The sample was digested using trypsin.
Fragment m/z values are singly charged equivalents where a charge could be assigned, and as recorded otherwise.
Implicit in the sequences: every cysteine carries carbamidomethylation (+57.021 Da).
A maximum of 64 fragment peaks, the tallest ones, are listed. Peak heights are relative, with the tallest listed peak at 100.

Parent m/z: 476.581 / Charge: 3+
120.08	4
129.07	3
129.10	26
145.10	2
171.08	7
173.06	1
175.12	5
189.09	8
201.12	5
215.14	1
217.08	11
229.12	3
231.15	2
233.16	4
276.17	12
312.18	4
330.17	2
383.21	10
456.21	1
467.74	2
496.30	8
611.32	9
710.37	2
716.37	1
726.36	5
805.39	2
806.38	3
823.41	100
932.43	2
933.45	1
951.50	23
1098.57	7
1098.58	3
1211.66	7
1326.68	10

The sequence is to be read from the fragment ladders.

Precursor: m/z 476.581; charge: 3+; neutral mass: 1426.721 Da.

y ladder from the C-terminus, baseline water + proton = 19.018:
y1 175.12: +156.10 = R
y2 312.18: +137.06 = H
y3 383.21: +71.03 = A
y4 496.30: +113.09 = L/I
y5 611.32: +115.02 = D
y6 726.36: +115.04 = D
y7 823.41: +97.05 = P
y8 951.50: +128.09 = K
y9 1098.57: +147.07 = F
y10 1211.66: +113.09 = L/I
y11 1326.68: +115.02 = D
Interval from the last y ion to the full peptide (MH+): 101.05 = T

b-ion series, N-terminus onward, starting at 1.007 (a proton):
b2 217.08: +216.07 = a gap, perhaps D + T, or E + S
b3 330.17: +113.09 = L/I
b? 932.43: +602.26 = a gap, not read here

Peptide: TDIFKPDDLAHR | calculated mass: 1426.720 Da. Caveat: nothing in these steps tells L from I.

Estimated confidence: confident, 99%
Matched peaks: {"immonium F": 120.08, "y1": 175.12, "a2": 189.09, "int DI-CO": 201.12, "b2": 217.08, "int DI": 229.12, "int FK": 276.17, "y2": 312.18, "b3": 330.17, "y3": 383.21, "int KPDD": 456.21, "y8-NH3^2": 467.74, "y4": 496.30, "y5": 611.32, "y6": 726.36, "y7-H2O": 805.39, "y7-NH3": 806.38, "y7": 823.41, "b8": 932.43, "y8": 951.50, "y9": 1098.57, "y10": 1211.66, "y11": 1326.68}